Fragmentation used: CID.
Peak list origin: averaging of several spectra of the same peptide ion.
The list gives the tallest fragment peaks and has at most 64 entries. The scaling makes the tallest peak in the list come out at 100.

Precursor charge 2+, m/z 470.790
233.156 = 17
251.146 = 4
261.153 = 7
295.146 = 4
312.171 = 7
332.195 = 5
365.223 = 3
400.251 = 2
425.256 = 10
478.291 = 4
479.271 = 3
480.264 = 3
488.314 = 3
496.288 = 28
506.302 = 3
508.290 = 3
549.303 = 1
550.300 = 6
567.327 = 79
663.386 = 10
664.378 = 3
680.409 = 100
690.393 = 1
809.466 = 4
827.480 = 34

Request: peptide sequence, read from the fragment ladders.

A neutral mass of 939.565 Da follows from the precursor at m/z 470.790 with charge 2+.

The y series goes from the C-terminus, and its starting value is water plus a proton (19.018):
y2 312.171: +293.153 = possibly H + R
y3 425.256: +113.085 = L/I
y4 496.288: +71.032 = A
y5 567.327: +71.039 = A
y6 680.409: +113.082 = L/I
y7 827.480: +147.071 = F
From: last y ion; to: whole peptide (MH+); difference: 113.09 = L/I

So far the sequence reads LFLAAL(293.153 Da), with masses in place of the unread parts. Each L may be isoleucine.

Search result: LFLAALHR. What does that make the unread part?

- HR: calculated 293.160, observed 293.153
The peptide's calculated mass is 939.565 Da.

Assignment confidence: very strong, 99%
Identified fragments: y(6) 680.409 | y(5) 567.327 | y(7) 827.480 | y(4) 496.288 | a(2) 233.156 | y(3) 425.256 | y(6)-NH3 663.386 | b(2) 261.153 | y(2) 312.171 | y(5)-NH3 550.300 | y(6)-NH3^2 332.195 | y(2)-NH3 295.146 | LH internal 251.146 | y(4)-NH3 479.271 | y(6)-NH3 13C 664.378